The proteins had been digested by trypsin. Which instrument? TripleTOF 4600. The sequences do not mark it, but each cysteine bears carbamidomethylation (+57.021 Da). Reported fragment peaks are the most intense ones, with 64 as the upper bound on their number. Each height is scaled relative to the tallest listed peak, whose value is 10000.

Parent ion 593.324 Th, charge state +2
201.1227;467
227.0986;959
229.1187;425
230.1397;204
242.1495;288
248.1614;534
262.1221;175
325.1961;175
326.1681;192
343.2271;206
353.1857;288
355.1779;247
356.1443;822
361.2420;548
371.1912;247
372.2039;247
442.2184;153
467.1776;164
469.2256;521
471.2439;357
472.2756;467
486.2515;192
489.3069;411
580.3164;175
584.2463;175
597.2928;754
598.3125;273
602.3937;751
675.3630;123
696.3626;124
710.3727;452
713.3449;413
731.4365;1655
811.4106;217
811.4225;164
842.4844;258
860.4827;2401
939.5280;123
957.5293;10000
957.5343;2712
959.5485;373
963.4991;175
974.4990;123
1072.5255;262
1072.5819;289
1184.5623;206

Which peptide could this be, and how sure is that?
LDPEELQITK
Probability correct: 99%

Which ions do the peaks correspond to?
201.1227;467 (a2)
227.0986;959 (unknown)
229.1187;425 (b2)
230.1397;204 (unknown)
242.1495;288 (internal LQ)
248.1614;534 (y2)
262.1221;175 (unknown)
325.1961;175 (unknown)
326.1681;192 (b3)
343.2271;206 (unknown)
353.1857;288 (internal ELQ-18)
355.1779;247 (unknown)
356.1443;822 (internal PEE)
361.2420;548 (y3)
371.1912;247 (internal ELQ)
372.2039;247 (unknown)
442.2184;153 (unknown)
467.1776;164 (unknown)
469.2256;521 (unknown)
471.2439;357 (unknown)
472.2756;467 (y4-17)
486.2515;192 (unknown)
489.3069;411 (y4)
580.3164;175 (unknown)
584.2463;175 (b5)
597.2928;754 (internal PEELQ)
598.3125;273 (unknown)
602.3937;751 (y5)
675.3630;123 (unknown)
696.3626;124 (unknown)
710.3727;452 (internal PEELQI)
713.3449;413 (unknown)
731.4365;1655 (y6)
811.4106;217 (unknown)
811.4225;164 (unknown)
842.4844;258 (unknown)
860.4827;2401 (y7)
939.5280;123 (y8-18)
957.5293;10000 (y8)
957.5343;2712 (unknown)
959.5485;373 (unknown)
963.4991;175 (unknown)
974.4990;123 (unknown)
1072.5255;262 (unknown)
1072.5819;289 (unknown)
1184.5623;206 (unknown)

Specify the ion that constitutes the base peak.
m/z 957.5293 is identified as y8, representing the last 8 residues (PEELQITK), charge 1+.

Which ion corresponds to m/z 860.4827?
It is y7 at m/z 860.4827: the last 7 residues (EELQITK), charge 1+.